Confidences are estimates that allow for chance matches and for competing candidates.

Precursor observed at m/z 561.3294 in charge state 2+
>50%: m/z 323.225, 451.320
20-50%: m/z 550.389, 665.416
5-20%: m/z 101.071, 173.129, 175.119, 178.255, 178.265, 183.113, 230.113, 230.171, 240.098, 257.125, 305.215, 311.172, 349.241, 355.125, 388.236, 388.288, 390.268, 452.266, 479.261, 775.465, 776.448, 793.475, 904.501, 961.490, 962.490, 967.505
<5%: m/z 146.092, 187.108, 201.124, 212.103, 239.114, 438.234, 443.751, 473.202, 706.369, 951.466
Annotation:
101.071	imm. Q
173.129	a2
183.113	b2-H2O
201.124	b2
212.103	internal TQ-H2O
230.113	internal TQ
257.125	internal QQ
305.215	cleaved tag
311.172	b3-H2O
388.236	y4-H2O^2+
451.320	y1
452.266	y5-H2O^2+
473.202	internal TQQD
550.389	y2
665.416	y3
775.465	y4-H2O
776.448	y4-NH3
793.475	y4
904.501	y5-NH3
Putative peptide: VTQQDVK[+304.2071] (99%)
PTMs: a TMTpro tag on K7
Molecular formula: C42[13C]7H85N11[15N]2O16
Calculated mass: 1120.6413 Da
Precursor error: +2.6 ppm
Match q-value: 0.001
Taxon: Mus musculus

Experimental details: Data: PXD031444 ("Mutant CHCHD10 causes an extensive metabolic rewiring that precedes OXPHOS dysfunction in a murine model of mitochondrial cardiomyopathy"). Organism: Mus musculus. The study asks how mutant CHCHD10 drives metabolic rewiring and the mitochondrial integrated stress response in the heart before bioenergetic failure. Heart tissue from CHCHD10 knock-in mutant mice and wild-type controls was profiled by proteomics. Conditions of this sample: material: heart. The protein sample was treated with trypsin for digestion. Fragmentation was carried out by HCD, with Orbitrap Fusion Lumos as the instrument.